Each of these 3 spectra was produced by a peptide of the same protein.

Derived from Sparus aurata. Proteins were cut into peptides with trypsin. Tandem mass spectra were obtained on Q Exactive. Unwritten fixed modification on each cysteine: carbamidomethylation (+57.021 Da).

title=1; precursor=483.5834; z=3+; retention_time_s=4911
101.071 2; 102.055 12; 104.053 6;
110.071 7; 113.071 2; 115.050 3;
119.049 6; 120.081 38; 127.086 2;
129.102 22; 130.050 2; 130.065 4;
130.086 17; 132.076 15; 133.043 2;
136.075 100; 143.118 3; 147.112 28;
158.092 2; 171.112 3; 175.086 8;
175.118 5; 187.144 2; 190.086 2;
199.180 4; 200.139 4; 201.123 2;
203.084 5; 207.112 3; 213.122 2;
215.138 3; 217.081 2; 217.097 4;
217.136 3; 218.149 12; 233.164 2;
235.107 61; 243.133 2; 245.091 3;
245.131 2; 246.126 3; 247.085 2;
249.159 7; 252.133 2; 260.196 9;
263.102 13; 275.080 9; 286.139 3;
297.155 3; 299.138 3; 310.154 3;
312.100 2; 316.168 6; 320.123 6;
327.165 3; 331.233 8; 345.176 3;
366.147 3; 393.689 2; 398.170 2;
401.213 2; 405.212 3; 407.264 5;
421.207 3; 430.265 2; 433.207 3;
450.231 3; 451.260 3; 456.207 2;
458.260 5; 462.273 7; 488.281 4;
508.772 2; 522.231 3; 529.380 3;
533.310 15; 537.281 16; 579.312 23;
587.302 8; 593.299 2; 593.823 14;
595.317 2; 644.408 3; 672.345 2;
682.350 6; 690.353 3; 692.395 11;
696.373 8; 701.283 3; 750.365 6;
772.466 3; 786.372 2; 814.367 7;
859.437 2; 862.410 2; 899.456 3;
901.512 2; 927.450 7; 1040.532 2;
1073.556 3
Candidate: DFLGDEQDRIIK
Confidence: 99%
Runners-up: none
Annotated peaks: 147.112 is y1 +K; 260.196 is y2 +I; 187.144 is y3^2 +I; 529.380 is y4 +R; 644.408 is y5 +D; 772.466 is y6 +Q; 901.512 is y7 +E; 451.260 is y7^2; 508.772 is y8^2 +D; 1073.556 is y9 +G; 537.281 is y9^2; 593.823 is y10^2 +L; 263.102 is b2 +DF; 433.207 is b4 +LG; 129.102 is y1-H2O; 130.086 is y1-NH3; 245.091 is b2-H2O; 235.107 is a2; 405.212 is a4; 286.139 is int LGD; 101.071 is Imm-Q; 102.055 is Imm-E; 120.081 is Imm-F

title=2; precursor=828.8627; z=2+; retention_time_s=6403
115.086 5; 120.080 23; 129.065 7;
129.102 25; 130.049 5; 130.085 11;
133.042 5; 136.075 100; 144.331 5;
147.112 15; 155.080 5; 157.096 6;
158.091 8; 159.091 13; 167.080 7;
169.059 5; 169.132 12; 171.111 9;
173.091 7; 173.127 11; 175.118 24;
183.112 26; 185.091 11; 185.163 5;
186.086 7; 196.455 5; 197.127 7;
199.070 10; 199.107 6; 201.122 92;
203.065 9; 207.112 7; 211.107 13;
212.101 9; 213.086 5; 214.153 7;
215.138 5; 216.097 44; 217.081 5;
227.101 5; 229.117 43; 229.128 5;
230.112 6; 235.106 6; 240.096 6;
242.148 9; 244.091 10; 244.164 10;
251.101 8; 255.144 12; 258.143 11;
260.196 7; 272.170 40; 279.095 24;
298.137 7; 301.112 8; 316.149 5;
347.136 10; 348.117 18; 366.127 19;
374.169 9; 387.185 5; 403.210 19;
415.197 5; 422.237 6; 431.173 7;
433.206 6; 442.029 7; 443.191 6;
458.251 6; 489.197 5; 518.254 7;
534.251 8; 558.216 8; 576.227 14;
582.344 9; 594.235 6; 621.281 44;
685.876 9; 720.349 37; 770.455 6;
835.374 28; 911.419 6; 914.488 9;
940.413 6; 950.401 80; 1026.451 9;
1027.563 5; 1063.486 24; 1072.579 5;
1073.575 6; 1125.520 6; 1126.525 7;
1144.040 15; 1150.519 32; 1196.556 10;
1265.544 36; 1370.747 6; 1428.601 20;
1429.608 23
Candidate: EVYDSIDDVSMMPR
Confidence: 99%
Runners-up: none
Annotated peaks: 175.118 is y1 +R; 272.170 is y2 +P; 403.210 is y3 +M; 534.251 is y4 +M; 621.281 is y5 +S; 720.349 is y6 +V; 835.374 is y7 +D; 950.401 is y8 +D; 1063.486 is y9 +I; 1150.519 is y10 +S; 1265.544 is y11 +D; 1428.601 is y12 +Y; 229.117 is b2 +EV; 594.235 is b5 +YDS; 158.091 is y1-NH3; 255.144 is y2-NH3; 211.107 is b2-H2O; 374.169 is b3-H2O; 489.197 is b4-H2O; 576.227 is b5-H2O; 201.122 is a2; 203.065 is int DS; 251.101 is int YD-CO; 279.095 is int YD; 298.137 is int DSI-H2O; 316.149 is int DSI; 348.117 is int YDS-H2O; 366.127 is int YDS; 431.173 is int DSID; 136.075 is Imm-Y; 1429.608 is y12 M+1
Apparently also in the isolation window: TNMLAVDTMEQFQK [z=2] - 147.112 is y1; 216.097 is b2; 347.136 is b3; 422.237 is y3; 911.419 is y7; 1026.451 is y8; 1125.520 is y9; 1196.556 is y10

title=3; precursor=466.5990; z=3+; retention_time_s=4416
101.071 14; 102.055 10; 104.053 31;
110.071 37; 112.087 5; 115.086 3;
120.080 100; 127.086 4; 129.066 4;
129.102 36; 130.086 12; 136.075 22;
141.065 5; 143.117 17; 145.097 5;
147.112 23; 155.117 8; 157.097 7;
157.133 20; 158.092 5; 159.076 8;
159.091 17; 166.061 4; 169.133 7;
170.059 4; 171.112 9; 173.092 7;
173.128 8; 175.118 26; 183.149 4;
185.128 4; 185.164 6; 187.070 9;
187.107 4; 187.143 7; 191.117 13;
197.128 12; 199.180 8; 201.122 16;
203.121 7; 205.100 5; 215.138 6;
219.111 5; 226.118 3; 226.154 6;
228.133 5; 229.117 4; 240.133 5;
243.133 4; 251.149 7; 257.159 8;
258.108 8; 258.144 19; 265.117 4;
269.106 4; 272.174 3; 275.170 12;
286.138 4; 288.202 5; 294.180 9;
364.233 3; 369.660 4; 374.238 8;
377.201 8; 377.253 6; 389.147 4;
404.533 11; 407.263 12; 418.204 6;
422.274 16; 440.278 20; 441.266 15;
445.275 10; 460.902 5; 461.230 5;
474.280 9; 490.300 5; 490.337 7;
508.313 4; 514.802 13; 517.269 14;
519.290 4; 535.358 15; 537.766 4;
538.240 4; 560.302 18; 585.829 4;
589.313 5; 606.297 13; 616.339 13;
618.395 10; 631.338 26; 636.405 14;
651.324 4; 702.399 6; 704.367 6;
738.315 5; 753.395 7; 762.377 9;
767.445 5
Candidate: KPPVLTMADAVQK
Confidence: 99%
Runners-up: none
Annotated peaks: 147.112 is y1 +K; 275.170 is y2 +Q; 374.238 is y3 +V; 445.275 is y4 +A; 560.302 is y5 +D; 631.338 is y6 +A; 762.377 is y7 +M; 226.154 is b2 +KP; 422.274 is b4 +PV; 535.358 is b5 +L; 636.405 is b6 +T; 767.445 is b7 +M; 129.102 is y1-H2O; 130.086 is y1-NH3; 257.159 is y2-H2O; 258.144 is y2-NH3; 618.395 is b6-H2O; 258.108 is int ADA; 286.138 is int DAV; 294.180 is int PPV; 389.147 is int MADA; 407.263 is int PPVL; 508.313 is int PPVLT; 101.071 is Imm-Q; 104.053 is Imm-M

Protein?
Envoplakin a (evpla, A0A671YGU6).